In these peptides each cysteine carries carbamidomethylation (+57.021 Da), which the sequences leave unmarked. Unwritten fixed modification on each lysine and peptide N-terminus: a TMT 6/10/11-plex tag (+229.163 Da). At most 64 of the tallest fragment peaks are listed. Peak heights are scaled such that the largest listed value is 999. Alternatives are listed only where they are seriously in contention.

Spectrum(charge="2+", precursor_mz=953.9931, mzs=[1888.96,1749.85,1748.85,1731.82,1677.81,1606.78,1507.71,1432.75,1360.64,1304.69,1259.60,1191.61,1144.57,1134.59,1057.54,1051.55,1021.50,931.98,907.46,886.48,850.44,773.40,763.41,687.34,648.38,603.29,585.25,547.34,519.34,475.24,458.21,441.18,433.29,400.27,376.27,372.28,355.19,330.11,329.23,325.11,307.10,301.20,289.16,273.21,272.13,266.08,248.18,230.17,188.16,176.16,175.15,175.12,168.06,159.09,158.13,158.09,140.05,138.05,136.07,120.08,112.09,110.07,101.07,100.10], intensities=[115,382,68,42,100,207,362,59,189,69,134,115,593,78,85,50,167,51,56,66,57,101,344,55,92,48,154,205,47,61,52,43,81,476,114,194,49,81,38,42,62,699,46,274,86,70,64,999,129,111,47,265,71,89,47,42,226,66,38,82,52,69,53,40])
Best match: AVFTDSGNLGLQWNR
Certainty: 0.99
Mods: only the fixed ones
Theoretical neutral mass: 1905.9900 Da
Precursor mass error: -9.6 ppm
Explained intensity: 72%
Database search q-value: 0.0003
Organism: Nematostella vectensis
Order not shown by the fragments: none
Ions assigned:
mz,ion
101.07,imm. Q
112.09,imm. R-NH3
120.08,imm. F
158.09,y1-NH3+
159.09,imm. W
175.12,y1+
230.17,whole tag
272.13,y2-NH3+
273.21,a1+
289.16,y2+
301.20,b1+
372.28,a2+
400.27,b2+
458.21,y3-NH3+
475.24,y3+
519.34,a3+
547.34,b3+
603.29,y4+
648.38,b4+
763.41,b5+
773.40,y6+
850.44,b6+
886.48,y7+
907.46,b7+
1021.50,b8+
1057.54,y9+
1134.59,b9+
1144.57,y10+
1191.61,b10+
1259.60,y11+
1304.69,b11+
1360.64,y12+
1432.75,b12+
1507.71,y13+
1606.78,y14+

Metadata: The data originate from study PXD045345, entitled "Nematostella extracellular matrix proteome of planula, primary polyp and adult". The sample material stems from Nematostella vectensis. The digesting enzyme was trypsin. Measurements were performed with Q Exactive as the instrument.